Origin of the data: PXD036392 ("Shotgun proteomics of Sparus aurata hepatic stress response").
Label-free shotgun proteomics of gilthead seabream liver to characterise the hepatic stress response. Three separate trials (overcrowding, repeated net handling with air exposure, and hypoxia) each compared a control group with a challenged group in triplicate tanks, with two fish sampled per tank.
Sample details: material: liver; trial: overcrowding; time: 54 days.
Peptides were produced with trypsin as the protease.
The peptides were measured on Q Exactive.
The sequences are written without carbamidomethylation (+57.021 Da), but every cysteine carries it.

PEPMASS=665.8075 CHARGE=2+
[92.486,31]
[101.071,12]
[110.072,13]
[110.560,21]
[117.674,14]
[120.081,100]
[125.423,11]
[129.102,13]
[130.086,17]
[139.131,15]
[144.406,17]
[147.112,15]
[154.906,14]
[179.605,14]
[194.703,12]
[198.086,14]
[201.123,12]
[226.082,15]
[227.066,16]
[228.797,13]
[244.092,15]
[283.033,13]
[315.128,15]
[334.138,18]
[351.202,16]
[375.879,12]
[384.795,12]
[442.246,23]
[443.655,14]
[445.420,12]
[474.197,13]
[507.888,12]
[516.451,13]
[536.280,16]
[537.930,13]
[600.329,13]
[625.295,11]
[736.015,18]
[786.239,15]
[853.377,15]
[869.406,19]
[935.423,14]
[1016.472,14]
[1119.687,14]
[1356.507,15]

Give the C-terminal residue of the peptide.
Lysine (K)

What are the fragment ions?
147.112 y1 | 351.202 y3 | 536.280 y5 | 869.406 y8 | 1016.472 y9 | 244.092 b2 | 315.128 b3 | 129.102 y1-H2O | 130.086 y1-NH3 | 226.082 b2-H2O | 227.066 b2-NH3 | 101.071 a1 | 334.138 internal DAF | 120.081 immonium F

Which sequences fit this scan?
QDAFADFANFGK
Certainty: 99%
Alternative assignments: n/a

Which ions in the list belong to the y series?
y1, y3, y5, y8 and y9.